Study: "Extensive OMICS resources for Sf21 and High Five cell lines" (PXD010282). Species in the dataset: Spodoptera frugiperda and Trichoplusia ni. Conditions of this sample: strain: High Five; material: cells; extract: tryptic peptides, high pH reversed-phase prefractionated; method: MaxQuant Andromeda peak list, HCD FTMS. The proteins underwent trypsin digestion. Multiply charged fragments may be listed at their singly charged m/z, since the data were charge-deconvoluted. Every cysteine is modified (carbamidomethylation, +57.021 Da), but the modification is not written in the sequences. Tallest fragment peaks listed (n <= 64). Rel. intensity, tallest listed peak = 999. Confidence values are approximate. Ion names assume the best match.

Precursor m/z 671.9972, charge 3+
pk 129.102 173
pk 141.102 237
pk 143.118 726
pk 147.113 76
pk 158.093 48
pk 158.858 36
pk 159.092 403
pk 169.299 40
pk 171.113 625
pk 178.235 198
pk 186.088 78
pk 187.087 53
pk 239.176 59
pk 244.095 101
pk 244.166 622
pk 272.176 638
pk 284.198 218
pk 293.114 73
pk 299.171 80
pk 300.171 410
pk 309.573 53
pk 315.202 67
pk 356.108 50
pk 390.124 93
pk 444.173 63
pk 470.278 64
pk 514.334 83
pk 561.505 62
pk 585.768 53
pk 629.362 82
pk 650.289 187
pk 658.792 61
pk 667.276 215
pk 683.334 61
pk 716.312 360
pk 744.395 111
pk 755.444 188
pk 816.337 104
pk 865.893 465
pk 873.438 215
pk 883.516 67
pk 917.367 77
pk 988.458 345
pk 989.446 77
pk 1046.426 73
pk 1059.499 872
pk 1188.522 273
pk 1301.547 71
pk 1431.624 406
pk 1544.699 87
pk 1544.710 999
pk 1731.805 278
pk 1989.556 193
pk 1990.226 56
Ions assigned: 147.11 [y1 +K]; 244.17 [y2 +P]; 315.20 [y3 +A]; 514.33 [y5 +KA]; 629.36 [y6 +D]; 744.40 [y7 +D]; 873.44 [y8 +E]; 988.46 [y9 +D]; 1059.50 [y10 +A]; 1188.52 [y11 +E]; 658.79 [y12++ +Q]; 1431.62 [y13 +D]; 716.31 [y13++]; 1544.71 [y14 +L]; 865.89 [y15++ +W]; 171.11 [b2 +AV]; 284.20 [b3 +L]; 470.28 [b4 +W]; 129.10 [y1-H2O]; 585.77 [y11-H2O++]; 650.29 [y12-NH3++]; 143.12 [a2]; 244.10 [int. DQ]; 272.18 [int. LW-CO]; 300.17 [int. LW]; 444.17 [int. DQEA]; 159.09 [immonium W]
Suggested sequence: AVLWLDQEADEDDKAAPK, 0.99
Modified residues: none; Elemental formula: C88H136N22O32; Intensity explained: 76%; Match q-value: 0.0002; From protein: Replication protein A 32 kDa subunit-like (LOC113498958, A0A7E5W334); Position in protein: 93-110; Organism: Trichoplusia ni; Observed mass: 2012.970 Da; Stretches of unproven order: A1-V2, K14-A15